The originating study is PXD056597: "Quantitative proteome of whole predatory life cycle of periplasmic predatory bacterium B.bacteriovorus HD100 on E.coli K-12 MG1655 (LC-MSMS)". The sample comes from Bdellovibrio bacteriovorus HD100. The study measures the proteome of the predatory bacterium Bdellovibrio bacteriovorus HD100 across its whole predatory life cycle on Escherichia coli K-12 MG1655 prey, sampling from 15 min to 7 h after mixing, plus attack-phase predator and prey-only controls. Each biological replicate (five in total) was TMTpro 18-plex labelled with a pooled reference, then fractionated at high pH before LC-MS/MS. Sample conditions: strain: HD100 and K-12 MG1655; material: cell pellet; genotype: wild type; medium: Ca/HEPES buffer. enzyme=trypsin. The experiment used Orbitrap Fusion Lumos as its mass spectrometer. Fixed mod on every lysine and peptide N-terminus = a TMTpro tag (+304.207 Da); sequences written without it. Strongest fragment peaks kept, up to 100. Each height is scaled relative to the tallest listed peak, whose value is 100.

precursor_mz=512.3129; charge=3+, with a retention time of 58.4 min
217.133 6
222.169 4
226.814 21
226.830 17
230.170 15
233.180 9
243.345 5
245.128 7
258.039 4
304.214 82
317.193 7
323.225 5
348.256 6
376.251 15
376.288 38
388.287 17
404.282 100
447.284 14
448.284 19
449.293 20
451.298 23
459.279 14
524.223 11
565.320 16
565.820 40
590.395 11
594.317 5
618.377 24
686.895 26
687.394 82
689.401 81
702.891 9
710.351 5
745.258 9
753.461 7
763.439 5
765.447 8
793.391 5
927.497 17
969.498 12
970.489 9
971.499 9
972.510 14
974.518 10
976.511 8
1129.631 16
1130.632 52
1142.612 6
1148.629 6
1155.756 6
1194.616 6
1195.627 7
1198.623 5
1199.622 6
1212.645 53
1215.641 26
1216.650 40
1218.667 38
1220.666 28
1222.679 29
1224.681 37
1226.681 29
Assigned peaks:
- 304.21: y2++
- 348.26: a1
- 376.25: b1
- 459.28: y4++
- 618.38: b3
- 753.46: y3-NH3
- 765.45: b4
Shortlist:
1. AIEFYKR	fairly confident, 85%
Bonds covered: 4 of 6; Protein: Succinyl-diaminopimelate desuccinylase (dapE, Q6MRF8); Protein's organism: Bdellovibrio bacteriovorus; Residues whose order the peaks leave open: I2-E3, K6-R7